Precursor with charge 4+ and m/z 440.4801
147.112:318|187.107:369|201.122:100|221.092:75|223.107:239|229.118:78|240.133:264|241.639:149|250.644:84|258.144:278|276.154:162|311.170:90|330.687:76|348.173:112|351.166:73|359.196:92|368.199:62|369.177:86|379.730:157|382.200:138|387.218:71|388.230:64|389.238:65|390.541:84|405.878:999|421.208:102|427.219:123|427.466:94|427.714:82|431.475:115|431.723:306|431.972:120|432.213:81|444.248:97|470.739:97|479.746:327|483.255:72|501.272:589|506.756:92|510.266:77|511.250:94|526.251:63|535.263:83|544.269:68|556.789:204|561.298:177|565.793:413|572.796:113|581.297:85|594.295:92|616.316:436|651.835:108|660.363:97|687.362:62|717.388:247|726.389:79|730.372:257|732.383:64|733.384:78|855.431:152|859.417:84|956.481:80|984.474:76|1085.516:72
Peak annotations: y1 147.112, b2-NH3 240.133, y2-H2O 258.144, y2 276.154, b3-NH3 369.177, y6^2+ 379.730, y3 389.238, y7^2+ 444.248, y8^2+ 501.272, b5-H2O 510.266, b5-NH3 511.250, y9-H2O^2+ 556.789, y9^2+ 565.793, y10^2+ 616.316, y11^2+ 651.835
Assignment: QKEAATENENRVIEK (confidence 99%)
Modified residues: none | Chemical formula: C72H123N23O28 | Monoisotopic mass: 1757.8908 Da | Precursor mass error: +0.3 ppm | Backbone bonds with an ion: 9 of 14 | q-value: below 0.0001 | From protein: Trigger factor (tig, A0A3E2VFI7) | Residues: 280-294 | Precursor neutral mass: 1757.891 Da | Order not fixed by the main ion series: Q1-A4, N10-V12

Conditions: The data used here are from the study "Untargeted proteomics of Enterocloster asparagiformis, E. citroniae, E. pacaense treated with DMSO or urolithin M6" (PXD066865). The protein sample was treated with trypsin for digestion. Instrument for these spectra: Orbitrap Fusion.